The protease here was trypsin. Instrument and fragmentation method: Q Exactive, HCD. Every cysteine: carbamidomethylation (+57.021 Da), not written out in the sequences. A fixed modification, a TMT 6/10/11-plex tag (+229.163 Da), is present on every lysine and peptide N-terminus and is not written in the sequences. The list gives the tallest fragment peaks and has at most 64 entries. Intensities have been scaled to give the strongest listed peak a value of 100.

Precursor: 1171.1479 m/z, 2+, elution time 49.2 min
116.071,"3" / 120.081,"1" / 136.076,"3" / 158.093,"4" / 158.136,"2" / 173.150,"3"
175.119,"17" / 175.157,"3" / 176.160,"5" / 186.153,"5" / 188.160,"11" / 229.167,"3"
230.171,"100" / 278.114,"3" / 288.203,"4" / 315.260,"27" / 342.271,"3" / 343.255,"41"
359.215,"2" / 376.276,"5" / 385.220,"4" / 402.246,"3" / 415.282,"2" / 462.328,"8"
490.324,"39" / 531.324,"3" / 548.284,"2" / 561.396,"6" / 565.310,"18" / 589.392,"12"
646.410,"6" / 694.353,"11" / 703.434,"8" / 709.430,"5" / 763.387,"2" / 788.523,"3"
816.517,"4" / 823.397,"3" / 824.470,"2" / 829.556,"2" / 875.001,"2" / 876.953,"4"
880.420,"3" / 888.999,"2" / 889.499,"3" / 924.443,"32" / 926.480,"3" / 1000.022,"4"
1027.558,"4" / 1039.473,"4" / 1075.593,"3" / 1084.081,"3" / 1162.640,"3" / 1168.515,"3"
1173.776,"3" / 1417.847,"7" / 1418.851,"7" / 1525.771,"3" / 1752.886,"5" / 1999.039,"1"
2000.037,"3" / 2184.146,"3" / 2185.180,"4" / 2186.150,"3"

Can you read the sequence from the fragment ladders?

For the precursor at m/z 1171.1479 in charge state 2+, the neutral mass is 2340.281 Da.

y ions, from the C-terminus, starting at water plus a proton (19.018):
y1 175.119: +156.101 = R
y2 288.203: +113.084 = L/I
y3 402.246: +114.043 = N
y4 565.310: +163.064 = Y
y5 694.353: +129.043 = E
y6 823.397: +129.044 = E
y7 924.443: +101.046 = T
y8 1039.473: +115.030 = D
y9 1168.515: +129.042 = E
y10 1525.771: +357.256 = K(+229.16)
y 1752.886: +227.115 = possibly L/I + N, or Q + V
y 1999.039: +246.153 = possibly F + V
Beyond the last y ion, up to the whole peptide (MH+): 342.25 = L/I with the terminal +229.16

b ions, from the N-terminus, starting at a proton (1.007):
b1 343.255: +342.248 = L/I with the terminal +229.16
b2 490.324: +147.069 = F
b3 589.392: +99.068 = V
b4 646.410: +57.018 = G
b5 703.434: +57.024 = G
b6 816.517: +113.083 = L/I
b7 1173.776: +357.259 = K(+229.16)
b9 1417.847: +244.071 = possibly D + E, or M(+15.99) + P

Match: IFVGGIKEDTEEYNLR, calculated mass 2340.273 Da. These steps cannot tell L from I.

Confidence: 0.99
What each peak is: 175.119 = y1; 288.203 = y2; 402.246 = y3; 565.310 = y4; 694.353 = y5; 823.397 = y6; 924.443 = y7; 1039.473 = y8; 1168.515 = y9; 1525.771 = y10; 763.387 = y10 2+; 1752.886 = y13; 876.953 = y13 2+; 926.480 = y14 2+; 1999.039 = y15; 1000.022 = y15 2+; 343.255 = b1; 490.324 = b2; 589.392 = b3; 646.410 = b4; 703.434 = b5; 816.517 = b6; 1173.776 = b7; 1417.847 = b9; 709.430 = b9 2+; 824.470 = b11 2+; 888.999 = b12 2+; 1084.081 = b15 2+; 158.093 = y1-NH3; 385.220 = y3-NH3; 548.284 = y4-NH3; 315.260 = a1; 462.328 = a2; 561.396 = a3; 788.523 = a6; 1162.640 = p-NH3 2+; 278.114 = internal-YN; 120.081 = imm(F); 136.076 = imm(Y); 230.171 = tag ion; 889.499 = b12 2+ 13C; 1418.851 = b9 13C; 2000.037 = y15 13C